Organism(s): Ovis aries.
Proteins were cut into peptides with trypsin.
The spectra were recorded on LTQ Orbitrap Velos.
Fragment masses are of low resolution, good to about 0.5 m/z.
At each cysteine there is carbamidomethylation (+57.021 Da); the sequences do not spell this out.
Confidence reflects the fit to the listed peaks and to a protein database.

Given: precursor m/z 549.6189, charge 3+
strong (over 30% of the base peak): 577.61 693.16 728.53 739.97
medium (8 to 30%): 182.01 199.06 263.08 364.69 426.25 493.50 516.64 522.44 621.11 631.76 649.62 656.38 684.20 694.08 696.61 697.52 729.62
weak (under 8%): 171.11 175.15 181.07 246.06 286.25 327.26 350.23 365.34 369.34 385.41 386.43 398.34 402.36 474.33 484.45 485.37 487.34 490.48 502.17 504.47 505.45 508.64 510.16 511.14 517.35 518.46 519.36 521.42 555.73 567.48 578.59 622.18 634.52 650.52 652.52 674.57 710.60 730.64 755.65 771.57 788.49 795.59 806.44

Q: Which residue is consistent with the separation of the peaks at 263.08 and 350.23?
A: The two peaks differ by 87.15; this matches serine (S), residue mass 87.03.

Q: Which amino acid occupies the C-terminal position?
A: Lysine, written K.

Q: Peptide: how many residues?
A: The peptide has 17 residues.

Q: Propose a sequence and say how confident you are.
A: DM(+15.99)SGSPASGIPVKVSAK
Match confidence: 99%

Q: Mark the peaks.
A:
263.08 → b2
350.23 → b3
364.69 → y7^2+
493.50 → y10^2+
577.61 → y12^2+
621.11 → y13^2+
649.62 → y14^2+
693.16 → y15^2+
728.53 → y7
729.62 → y7 M+1
806.44 → b9

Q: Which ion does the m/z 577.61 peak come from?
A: m/z 577.61, ion y12^2+, the last 12 residues (PASGIPVKVSAK), charge 2+.

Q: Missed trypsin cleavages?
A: Missed sites: 1, after K13.

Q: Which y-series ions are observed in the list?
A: y7, y10, y12, y13, y14 and y15.

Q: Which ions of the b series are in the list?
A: b2, b3 and b9.